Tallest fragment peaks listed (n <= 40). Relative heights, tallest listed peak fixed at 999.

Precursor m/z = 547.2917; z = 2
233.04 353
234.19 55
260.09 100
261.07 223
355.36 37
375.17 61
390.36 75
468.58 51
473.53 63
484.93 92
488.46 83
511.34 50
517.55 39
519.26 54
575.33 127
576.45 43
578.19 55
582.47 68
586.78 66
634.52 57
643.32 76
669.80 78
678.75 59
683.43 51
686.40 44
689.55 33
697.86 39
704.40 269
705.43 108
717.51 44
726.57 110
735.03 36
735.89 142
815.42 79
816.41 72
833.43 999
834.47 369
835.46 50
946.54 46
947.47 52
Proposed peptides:
1) FLEESIDIK: almost certain
PTMs: none; Error: -1.3 ppm; Matched intensity: 60%; Cleavages seen: 8 of 8; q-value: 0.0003
Fragment assignments: 833.43 -> y7 | 233.04 -> a2 | 704.40 -> y6 | 261.07 -> b2 | 575.33 -> y5 | 705.43 -> y6 isotope | 260.09 -> y2 | 488.46 -> y4 | 815.42 -> y7-H2O | 390.36 -> b3 | 375.17 -> y3 | 519.26 -> b4 | 947.47 -> b8 | 946.54 -> y8 | 686.40 -> y6-H2O | 576.45 -> y5 isotope

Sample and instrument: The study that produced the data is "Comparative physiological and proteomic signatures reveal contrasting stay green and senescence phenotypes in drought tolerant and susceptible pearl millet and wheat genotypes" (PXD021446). Species listed for the study: Triticum aestivum and [Pennisetum] glaucum subsp. monodii. SDS/phenol protein extraction, SDS-PAGE pre-fractionation, in-gel trypsin digestion; 1 µg peptides on EASY-Spray C18 50 cm column, 90 min gradient, nESI-MS/MS on LTQ Orbitrap Elite, top-20 CID data-dependent acquisition; NSAF label-free quantification. The digesting enzyme was trypsin. Measured on LTQ Orbitrap Elite (CID). Fragment m/z values are accurate only to about 0.5.